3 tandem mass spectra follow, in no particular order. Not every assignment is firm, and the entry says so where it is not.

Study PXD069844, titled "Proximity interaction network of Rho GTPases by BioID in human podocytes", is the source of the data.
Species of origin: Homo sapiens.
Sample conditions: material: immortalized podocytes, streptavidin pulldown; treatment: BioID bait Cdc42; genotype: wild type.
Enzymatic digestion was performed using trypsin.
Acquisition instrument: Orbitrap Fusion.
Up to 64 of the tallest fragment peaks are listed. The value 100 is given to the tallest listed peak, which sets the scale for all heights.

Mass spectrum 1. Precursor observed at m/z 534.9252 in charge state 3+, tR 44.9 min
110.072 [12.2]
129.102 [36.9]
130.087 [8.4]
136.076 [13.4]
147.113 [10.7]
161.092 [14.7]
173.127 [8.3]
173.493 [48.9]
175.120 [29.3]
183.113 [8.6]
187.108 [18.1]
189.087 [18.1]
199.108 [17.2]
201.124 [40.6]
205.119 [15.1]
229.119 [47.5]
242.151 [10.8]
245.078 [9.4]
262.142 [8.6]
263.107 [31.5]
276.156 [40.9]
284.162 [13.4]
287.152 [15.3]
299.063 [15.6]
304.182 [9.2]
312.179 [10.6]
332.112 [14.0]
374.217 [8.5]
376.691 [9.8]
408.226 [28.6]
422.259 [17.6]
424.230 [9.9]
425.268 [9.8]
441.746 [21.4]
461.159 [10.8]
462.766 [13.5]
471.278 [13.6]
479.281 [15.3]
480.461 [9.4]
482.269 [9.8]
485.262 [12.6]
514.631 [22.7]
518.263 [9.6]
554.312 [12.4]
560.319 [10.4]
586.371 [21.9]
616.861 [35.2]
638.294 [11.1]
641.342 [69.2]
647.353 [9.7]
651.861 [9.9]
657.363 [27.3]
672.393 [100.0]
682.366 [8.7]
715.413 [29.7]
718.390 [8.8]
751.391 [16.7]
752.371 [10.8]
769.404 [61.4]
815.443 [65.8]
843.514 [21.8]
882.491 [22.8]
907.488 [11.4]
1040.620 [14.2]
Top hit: VEVSEDEPASK(cm)AQR
Chance of being right: 75%
Neutral mass: 1601.754 Da
What each peak is: y1+ = 175.12, y3+ = 374.22, y4+ = 560.32, y5+ = 647.35, y6+ = 718.39, y7+ = 815.44, y7++ = 408.23, y11++ = 638.29, b2+ = 229.12, a2+ = 201.12

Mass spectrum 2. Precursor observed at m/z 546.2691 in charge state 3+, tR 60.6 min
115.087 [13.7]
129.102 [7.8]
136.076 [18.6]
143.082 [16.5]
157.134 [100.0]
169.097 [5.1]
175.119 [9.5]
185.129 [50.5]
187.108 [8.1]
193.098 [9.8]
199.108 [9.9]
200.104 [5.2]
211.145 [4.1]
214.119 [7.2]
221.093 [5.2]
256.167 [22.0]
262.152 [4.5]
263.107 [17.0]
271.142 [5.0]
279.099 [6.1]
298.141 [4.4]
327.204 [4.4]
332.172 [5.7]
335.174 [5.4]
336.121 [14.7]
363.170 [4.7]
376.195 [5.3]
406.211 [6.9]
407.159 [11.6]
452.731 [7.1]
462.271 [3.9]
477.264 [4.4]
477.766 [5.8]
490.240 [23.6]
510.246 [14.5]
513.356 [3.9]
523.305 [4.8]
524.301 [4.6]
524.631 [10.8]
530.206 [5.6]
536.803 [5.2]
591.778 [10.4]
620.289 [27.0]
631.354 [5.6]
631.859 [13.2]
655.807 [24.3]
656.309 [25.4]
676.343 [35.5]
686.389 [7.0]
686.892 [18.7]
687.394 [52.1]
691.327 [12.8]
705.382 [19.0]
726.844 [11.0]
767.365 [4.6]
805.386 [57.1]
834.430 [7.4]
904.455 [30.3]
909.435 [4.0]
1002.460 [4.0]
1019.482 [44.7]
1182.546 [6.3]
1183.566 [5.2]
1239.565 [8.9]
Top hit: ALAAAGYDVEK(cm)NNSR
Chance of being right: 75%
Neutral mass: 1635.785 Da
What each peak is: y1+ = 175.12, y2+ = 262.15, y3+ = 376.20, y4+ = 490.24, y5+ = 676.34, y6+ = 805.39, y7+ = 904.46, y7++ = 452.73, y8+ = 1019.48, y8++ = 510.25, y9+ = 1182.55, y9++ = 591.78, y10+ = 1239.57, y10++ = 620.29, y11++ = 655.81, y12++ = 691.33, y13++ = 726.84, b2+ = 185.13, b3+ = 256.17, b4+ = 327.20, y8-NH3+ = 1002.46, a2+ = 157.13, int. AA-CO = 115.09, int. AA = 143.08, int. GY-CO = 193.10, int. AAG = 200.10, int. AAA = 214.12, int. GY = 221.09, int. AAAG = 271.14, int. YD = 279.10, int. GYD = 336.12, int. AAGY = 363.17, int. AGYD = 407.16, immonium Y = 136.08, y11++ 13C = 656.31

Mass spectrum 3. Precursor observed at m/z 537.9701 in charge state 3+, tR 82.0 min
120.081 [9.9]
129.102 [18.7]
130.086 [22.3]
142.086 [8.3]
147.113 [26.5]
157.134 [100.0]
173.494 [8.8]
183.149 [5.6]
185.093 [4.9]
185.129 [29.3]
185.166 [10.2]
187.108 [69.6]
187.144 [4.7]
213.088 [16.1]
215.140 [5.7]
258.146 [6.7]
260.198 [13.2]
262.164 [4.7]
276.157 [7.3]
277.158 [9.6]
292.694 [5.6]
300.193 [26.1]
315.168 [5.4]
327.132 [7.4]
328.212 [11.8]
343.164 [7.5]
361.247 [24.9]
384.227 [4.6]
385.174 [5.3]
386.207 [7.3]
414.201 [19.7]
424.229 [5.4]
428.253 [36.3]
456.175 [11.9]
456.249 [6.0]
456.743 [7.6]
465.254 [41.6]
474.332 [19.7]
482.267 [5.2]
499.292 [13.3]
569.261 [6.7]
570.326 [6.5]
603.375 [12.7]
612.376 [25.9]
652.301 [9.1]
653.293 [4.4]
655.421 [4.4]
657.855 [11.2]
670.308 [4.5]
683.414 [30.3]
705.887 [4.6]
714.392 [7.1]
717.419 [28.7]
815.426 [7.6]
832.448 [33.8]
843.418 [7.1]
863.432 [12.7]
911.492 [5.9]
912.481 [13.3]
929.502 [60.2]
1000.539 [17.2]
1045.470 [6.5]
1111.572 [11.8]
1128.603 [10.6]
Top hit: AILK(cm)QAPDNEITIK
Chance of being right: 75%
Neutral mass: 1610.888 Da
What each peak is: y1+ = 147.11, y2+ = 260.20, y3+ = 361.25, y4+ = 474.33, y5+ = 603.38, y6+ = 717.42, y7+ = 832.45, y8+ = 929.50, y8++ = 465.25, y9+ = 1000.54, y10+ = 1128.60, y11++ = 657.86, y12++ = 714.39, b2+ = 185.13, b5+ = 612.38, b6+ = 683.41, y1-H2O+ = 129.10, y1-NH3+ = 130.09, y7-NH3+ = 815.43, y8-H2O+ = 911.49, y8-NH3+ = 912.48, y8-H2O++ = 456.25, y8-NH3++ = 456.74, y10-NH3+ = 1111.57, y12-NH3++ = 705.89, a2+ = 157.13, a6+ = 655.42, int. PD-CO = 185.09, int. IT-CO = 187.14, int. PD = 213.09, int. IT = 215.14, int. LK(cm) = 300.19, int. K(cm)Q = 315.17, int. PDN = 327.13, int. K(cm)QA = 386.21, int. LK(cm)Q = 428.25, int. PDNE = 456.18, int. LK(cm)QA = 499.29, int. PDNEI = 569.26, int. PDNEIT = 670.31